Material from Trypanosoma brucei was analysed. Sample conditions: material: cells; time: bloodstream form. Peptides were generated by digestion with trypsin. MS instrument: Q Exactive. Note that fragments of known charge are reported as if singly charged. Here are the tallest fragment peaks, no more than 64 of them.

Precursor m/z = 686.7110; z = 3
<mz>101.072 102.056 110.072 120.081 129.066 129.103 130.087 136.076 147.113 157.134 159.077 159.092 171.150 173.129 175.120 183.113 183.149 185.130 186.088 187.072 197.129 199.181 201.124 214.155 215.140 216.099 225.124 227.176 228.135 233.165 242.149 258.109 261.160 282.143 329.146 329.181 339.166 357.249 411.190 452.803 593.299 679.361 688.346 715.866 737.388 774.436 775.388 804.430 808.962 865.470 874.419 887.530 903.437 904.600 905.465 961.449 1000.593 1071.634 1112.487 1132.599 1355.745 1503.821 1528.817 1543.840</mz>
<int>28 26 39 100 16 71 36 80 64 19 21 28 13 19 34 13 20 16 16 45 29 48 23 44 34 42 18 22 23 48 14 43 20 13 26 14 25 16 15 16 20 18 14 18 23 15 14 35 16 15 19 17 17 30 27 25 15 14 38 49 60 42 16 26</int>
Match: GEAAILFGNNALLEEGALKK (confident, 99%)
PTMs: none
Elemental formula: C92H152N24O29
Explained intensity: 30%
Protein: J domain-containing protein (Tb11.01.0800, Q384C2)
Location: 22-41
Protein's organism: Trypanosoma brucei
Measured neutral mass: 2057.111 Da
Order not fixed by the main ion series: G1-E2, F7-N10, A11-L12, E14-K19
Peak annotations:
mz,ion
147.113,y1
774.436,y7
887.530,y8
1071.634,y10
1503.821,y14
808.962,y15^2+
187.072,b2
258.109,b3
329.146,b4
129.103,y1-H2O
130.087,y1-NH3
159.077,a2
242.149,int. GAL
102.056,immonium E
120.081,immonium F